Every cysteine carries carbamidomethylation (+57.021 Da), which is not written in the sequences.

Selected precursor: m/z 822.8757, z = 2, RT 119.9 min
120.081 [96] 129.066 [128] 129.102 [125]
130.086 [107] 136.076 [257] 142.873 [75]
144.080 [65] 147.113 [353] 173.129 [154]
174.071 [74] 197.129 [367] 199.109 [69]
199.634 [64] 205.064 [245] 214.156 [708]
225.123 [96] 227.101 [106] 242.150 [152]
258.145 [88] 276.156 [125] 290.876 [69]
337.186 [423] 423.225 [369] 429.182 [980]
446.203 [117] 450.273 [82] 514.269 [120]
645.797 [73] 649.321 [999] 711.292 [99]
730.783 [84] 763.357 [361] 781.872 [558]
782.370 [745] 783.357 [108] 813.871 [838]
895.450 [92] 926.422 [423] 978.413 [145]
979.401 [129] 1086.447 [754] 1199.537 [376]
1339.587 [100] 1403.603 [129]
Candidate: QLGM[+15.9949]ICYNPEFEK
Estimated probability: 99%
Also possible: none close
Mods: oxidation on M4
Calculated mass: 1643.7324 Da
Error: +2.7 ppm
Matched intensity: 70%
Bond coverage: 9 of 12
From protein: Glutathione S-transferase Mu 1 (GSTM1, P09488)
Position in protein: 110-122
Species: Homo sapiens
Precursor neutral mass: 1643.737 Da
Residues the ladder does not order: Q1-L2, G3-M4, P9-E10
Assigned peaks: {"120.081": "Imm-F", "129.102": "y1-H2O", "130.086": "y1-NH3", "136.076": "Imm-Y", "147.113": "y1", "199.109": "int. PE-CO", "205.064": "int. GM[+15.9949]", "214.156": "a2", "225.123": "b2-NH3", "227.101": "int. PE", "242.150": "b2", "258.145": "y2-H2O", "276.156": "y2", "423.225": "y3", "429.182": "b4-NH3", "446.203": "b4", "649.321": "y5", "763.357": "y6", "813.871": "prec-H2O++", "926.422": "y7", "978.413": "b8-H2O", "979.401": "b8-NH3", "1086.447": "y8", "1199.537": "y9", "1403.603": "y11"}

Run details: The sample comes from Homo sapiens. Recorded for this sample: material: colorectal tissue, microdissected cells (FFPE); clinical group: normal mucosa. Method used for fragmentation: HCD.